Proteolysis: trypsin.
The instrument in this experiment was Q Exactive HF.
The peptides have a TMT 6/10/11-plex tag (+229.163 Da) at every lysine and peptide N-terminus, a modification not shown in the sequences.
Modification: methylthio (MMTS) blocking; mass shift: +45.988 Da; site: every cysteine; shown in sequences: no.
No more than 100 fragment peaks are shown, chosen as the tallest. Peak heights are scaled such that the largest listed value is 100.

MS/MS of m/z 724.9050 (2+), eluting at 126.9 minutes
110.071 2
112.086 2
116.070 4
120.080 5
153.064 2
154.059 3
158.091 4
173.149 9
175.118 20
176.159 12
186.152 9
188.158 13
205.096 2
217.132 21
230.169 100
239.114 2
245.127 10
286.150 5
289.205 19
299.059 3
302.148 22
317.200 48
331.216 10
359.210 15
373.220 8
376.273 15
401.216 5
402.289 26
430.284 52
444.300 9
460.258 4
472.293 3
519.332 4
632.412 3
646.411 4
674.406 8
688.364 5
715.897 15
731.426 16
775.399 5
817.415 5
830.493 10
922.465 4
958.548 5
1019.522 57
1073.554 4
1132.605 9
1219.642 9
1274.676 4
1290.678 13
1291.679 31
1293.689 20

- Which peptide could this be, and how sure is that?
  #1 SLPFGVQSTQR (prob. 0.99)

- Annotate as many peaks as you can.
  tag ion = 230.169, y9 = 1019.522, b2 = 430.284, b1 = 317.200, a2 = 402.289, int PFG = 302.148, int PF-CO = 217.132, y1 = 175.118, a1 = 289.205, b5 = 731.426, p-H2O^2 = 715.897, int PF = 245.127, b6 = 830.493, y10 = 1132.605, b4 = 674.406, F immonium = 120.080, b7 = 958.548, int PFGV = 401.216, y7 = 775.399, y2-NH3 = 286.150, y1-NH3 = 158.091, b10 = 1274.676, a4 = 646.411, y8 = 922.465, int FG = 205.096, R-NH3 immonium = 112.086

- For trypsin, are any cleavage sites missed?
  Zero missed sites.

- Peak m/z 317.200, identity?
  mz=317.200; ion=b1; description=the first residue (S), charge 1+

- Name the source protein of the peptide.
  Dipeptidyl peptidase 2 (Dpp7, Q9ET22, Mus musculus), residues 123 to 133 (other genes whose proteins hold it: 1).

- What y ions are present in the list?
  y1, y7, y8, y9 and y10.